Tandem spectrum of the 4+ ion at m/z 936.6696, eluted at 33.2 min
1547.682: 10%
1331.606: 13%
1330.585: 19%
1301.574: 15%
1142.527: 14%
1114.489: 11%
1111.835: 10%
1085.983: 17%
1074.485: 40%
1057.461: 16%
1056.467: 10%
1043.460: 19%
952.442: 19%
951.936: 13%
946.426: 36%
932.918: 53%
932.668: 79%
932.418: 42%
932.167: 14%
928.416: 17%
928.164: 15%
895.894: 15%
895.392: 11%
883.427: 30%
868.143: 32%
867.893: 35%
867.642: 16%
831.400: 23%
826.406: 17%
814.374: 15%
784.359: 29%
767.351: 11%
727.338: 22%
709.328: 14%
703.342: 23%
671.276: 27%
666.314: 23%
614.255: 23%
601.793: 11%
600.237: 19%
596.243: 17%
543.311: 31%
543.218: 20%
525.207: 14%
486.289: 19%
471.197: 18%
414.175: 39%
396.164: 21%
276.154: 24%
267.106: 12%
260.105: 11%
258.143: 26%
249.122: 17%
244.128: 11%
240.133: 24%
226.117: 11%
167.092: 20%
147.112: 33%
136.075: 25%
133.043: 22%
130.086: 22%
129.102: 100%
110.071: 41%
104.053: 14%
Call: EFHEAIVC[Carbamidomethyl]VGMDK[Carbamidomethyl]SEIMYTDEKQDQC[Carbamidomethyl]GPLEK, 20%; else EFHEAIVC[Carbamidomethyl]VGM[Carbamidomethyl]DKSEIMYTDEKQDQC[Carbamidomethyl]GPLEK, 15%; else EFHEAIVC[Carbamidomethyl]VGMDKSE[Carbamidomethyl]IMYTDEKQDQC[Carbamidomethyl]GPLEK, 10%; else EFHEAIVC[Carbamidomethyl]VGMD[Carbamidomethyl]KSEIMYTDEKQDQC[Carbamidomethyl]GPLEK, 10%
Assigned peaks, taking the likeliest candidate: 104.053 is immonium M, 110.071 is immonium H, 129.102 is y1-H2O, 130.086 is y1-NH3, 133.043 is immonium C(cam), 136.075 is immonium Y, 147.112 is y1, 249.122 is a2, 258.143 is y2-H2O, 260.105 is internal VC[Carbamidomethyl], 267.106 is internal HE, 276.154 is y2, 396.164 is b3-H2O, 414.175 is b3, 486.289 is y4, 525.207 is b4-H2O, 543.218 is b4, 543.311 is y5, 596.243 is b5-H2O, 601.793 is y10++, 614.255 is b5, 666.314 is y11++, 703.342 is y6, 709.328 is b6-H2O, 727.338 is b6, 814.374 is y7-NH3, 826.406 is b7, 831.400 is y7, 867.642 is y29++++, 867.893 is y29++++ M+1, 868.143 is y29++++ M+2, 895.392 is b15++, 895.894 is b15++ M+1, 928.416 is y8-H2O, 932.167 is precursor-H2O++++, 932.418 is precursor-NH3++++, 932.668 is precursor-NH3++++ M+1, 932.918 is precursor-NH3++++ M+2, 946.426 is y8, 951.936 is b16++, 952.442 is b16++ M+1, 1056.467 is y9-H2O, 1057.461 is y9-NH3, 1074.485 is y9, 1085.983 is y18++, 1142.527 is b10, 1301.574 is y21++, 1547.682 is y13

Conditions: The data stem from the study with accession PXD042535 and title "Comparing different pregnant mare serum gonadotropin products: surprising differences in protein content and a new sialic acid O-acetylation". Sampled organism(s): Equus caballus. Sample conditions: material: pregnant mare serum gonadotropin product; product: company B. The protease here was trypsin. What were the spectra measured on? Q Exactive.